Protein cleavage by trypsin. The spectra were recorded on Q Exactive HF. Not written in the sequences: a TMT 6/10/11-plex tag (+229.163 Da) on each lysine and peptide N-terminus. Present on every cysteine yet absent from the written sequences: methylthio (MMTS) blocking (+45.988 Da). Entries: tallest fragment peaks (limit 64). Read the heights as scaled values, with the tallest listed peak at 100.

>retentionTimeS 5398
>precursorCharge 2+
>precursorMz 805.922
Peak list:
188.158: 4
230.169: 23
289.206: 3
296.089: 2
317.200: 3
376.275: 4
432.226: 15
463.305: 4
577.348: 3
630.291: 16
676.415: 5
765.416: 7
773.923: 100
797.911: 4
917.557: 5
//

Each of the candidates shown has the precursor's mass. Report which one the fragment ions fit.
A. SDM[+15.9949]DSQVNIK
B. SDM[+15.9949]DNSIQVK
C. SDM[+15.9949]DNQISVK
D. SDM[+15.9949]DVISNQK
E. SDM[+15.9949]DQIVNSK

Result: E, SDM[+15.9949]DQIVNSK. The b and y ions that match come to 4 for A, 4 for B, 4 for C, 4 for D and 7 for E.

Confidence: 99%
Explained peaks: {"tag ion": 230.169, "a1": 289.206, "b1": 317.200, "y1": 376.275, "b2": 432.226, "y2": 463.305, "y3": 577.348, "b4-64": 630.291, "y4": 676.415, "p-64^2": 773.923, "y6": 917.557}